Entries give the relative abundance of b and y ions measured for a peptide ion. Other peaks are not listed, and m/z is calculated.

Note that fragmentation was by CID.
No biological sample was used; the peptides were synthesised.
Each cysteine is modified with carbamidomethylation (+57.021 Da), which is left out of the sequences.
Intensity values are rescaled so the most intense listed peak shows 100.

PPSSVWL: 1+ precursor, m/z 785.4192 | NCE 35
* 282.145/20 b3
* 318.181/6 y2
* 369.177/28 b4
* 468.245/100 b5
* 591.314/2 y5
* 654.325/59 b6
* 688.366/24 y6

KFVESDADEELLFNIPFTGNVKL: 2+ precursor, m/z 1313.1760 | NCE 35
* 504.282/1 b4
* 530.330/3 y5
* 591.314/1 b5
* 631.377/6 y6
* 632.291/1 b11++
* 688.833/2 b12++
* 706.341/8 b6
* 762.367/2 b13++
* 777.378/3 b7
* 778.446/3 y7
* 875.499/100 y8
* 892.405/15 b8
* 988.583/19 y9
* 997.991/1 b17++
* 1021.447/7 b9
* 1102.625/28 y10
* 1134.047/2 b20++
* 1150.490/11 b10
* 1183.581/4 b21++
* 1247.629/6 b22++
* 1249.694/43 y11
* 1263.574/21 b11

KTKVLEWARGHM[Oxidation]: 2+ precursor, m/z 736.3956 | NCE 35
* 230.150/4 b2
* 303.112/2 y2
* 358.245/6 b3
* 360.134/7 y3
* 387.179/1 y6++
* 443.263/2 b7++
* 457.313/7 b4
* 478.782/2 b8++
* 508.243/4 y8++
* 516.235/13 y4
* 557.777/6 y9++
* 570.397/15 b5
* 585.343/3 b10++
* 587.272/20 y5
* 621.824/42 y10++
* 653.873/100 b11++
* 672.348/53 y11++
* 699.440/28 b6
* 773.351/47 y6
* 885.519/18 b7
* 902.394/40 y7
* 956.556/11 b8
* 1015.478/60 y8
* 1112.657/14 b9
* 1114.546/25 y9
* 1169.679/9 b10
* 1242.641/5 y10
* 1306.738/12 b11
* 1343.689/5 y11

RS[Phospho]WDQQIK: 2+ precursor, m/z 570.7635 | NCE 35
* 260.197/22 y2
* 313.110/2 b4++
* 316.174/10 y5++
* 324.107/19 b2
* 377.139/5 b5++
* 388.255/13 y3
* 409.214/2 y6++
* 441.169/11 b6++
* 492.713/6 y7++
* 497.711/6 b7++
* 510.186/8 b3
* 516.314/100 y4
* 625.213/75 b4
* 631.341/10 y5
* 753.272/14 b5
* 817.420/27 y6
* 881.330/29 b6
* 984.419/6 y7
* 994.414/33 b7

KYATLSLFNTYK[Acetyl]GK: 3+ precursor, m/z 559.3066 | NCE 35
* 204.134/11 y2
* 269.155/1 y4++
* 319.679/6 y5++
* 332.687/2 b6++
* 363.203/3 b3
* 374.240/19 y3
* 376.701/17 y6++
* 389.229/10 b7++
* 450.235/31 y7++
* 462.763/54 b8++
* 464.250/5 b4
* 506.777/8 y8++
* 519.785/29 b9++
* 537.303/55 y4
* 550.293/11 y9++
* 570.308/32 b10++
* 577.334/14 b5
* 606.835/2 y10++
* 638.351/35 y5
* 651.840/7 b11++
* 657.359/2 y11++
* 664.366/22 b6
* 692.877/1 y12++
* 736.893/24 b12++
* 752.394/56 y6
* 765.404/25 b13++
* 774.409/3 y13++
* 777.451/100 b7
* 899.462/16 y7
* 924.519/30 b8
* 1038.562/12 b9
* 1139.609/1 b10

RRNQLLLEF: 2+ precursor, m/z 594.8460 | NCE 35
* 278.159/3 b4++
* 295.129/1 y2
* 313.210/3 b2
* 334.701/4 b5++
* 391.243/12 b6++
* 427.252/2 b3
* 447.785/18 b7++
* 512.307/61 b8++
* 521.297/100 y4
* 555.311/2 b4
* 634.381/1 y5
* 668.395/2 b5
* 894.563/2 b7
* 1023.606/1 b8
* 1032.584/1 y8

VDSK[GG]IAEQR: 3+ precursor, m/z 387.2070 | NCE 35
* 175.119/9 y1
* 215.103/28 b2
* 216.614/7 y3++
* 252.132/44 y4++
* 272.640/8 b4++
* 302.135/5 b3
* 303.178/32 y2
* 308.674/28 y5++
* 329.182/45 b5++
* 364.701/48 b6++
* 429.743/14 y6++
* 432.220/88 y3
* 473.259/83 y7++
* 493.251/8 b8++
* 503.257/100 y4
* 530.773/54 y8++
* 544.273/15 b4
* 616.341/13 y5
* 657.357/19 b5
* 728.394/2 b6

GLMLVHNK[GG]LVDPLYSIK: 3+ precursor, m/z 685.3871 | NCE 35
* 260.197/1 y2
* 302.153/18 b3
* 312.192/1 y5++
* 326.186/4 b6++
* 347.229/4 y3
* 360.718/8 y6++
* 383.207/2 b7++
* 415.237/12 b4
* 418.232/3 y7++
* 467.766/7 y8++
* 504.276/27 b8++
* 510.292/6 y4
* 514.306/14 b5
* 524.308/5 y9++
* 560.818/58 b9++
* 610.353/69 b10++
* 623.376/13 y5
* 645.377/24 y10++
* 651.365/27 b6
* 667.866/66 b11++
* 702.398/10 y11++
* 716.392/2 b12++
* 720.429/82 y6
* 765.408/7 b7
* 770.928/52 y12++
* 772.935/6 b13++
* 820.462/65 y13++
* 835.456/90 y7
* 854.466/7 b14++
* 877.004/79 y14++
* 897.982/11 b15++
* 934.524/89 y8
* 942.524/100 y15++
* 954.524/7 b16++
* 999.066/12 y16++
* 1007.545/8 b8
* 1047.609/21 y9
* 1120.630/3 b9
* 1219.698/1 b10

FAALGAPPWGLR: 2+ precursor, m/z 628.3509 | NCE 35
* 219.113/6 b2
* 290.150/14 b3
* 345.224/2 y3
* 363.208/2 y6++
* 403.234/10 b4
* 460.255/6 b5
* 483.780/2 y9++
* 519.298/8 y10++
* 531.304/51 y4
* 725.409/100 y6
* 796.446/14 y7
* 853.468/48 y8
* 911.477/2 b9
* 966.552/7 y9
* 1037.589/2 y10
* 1081.583/2 b11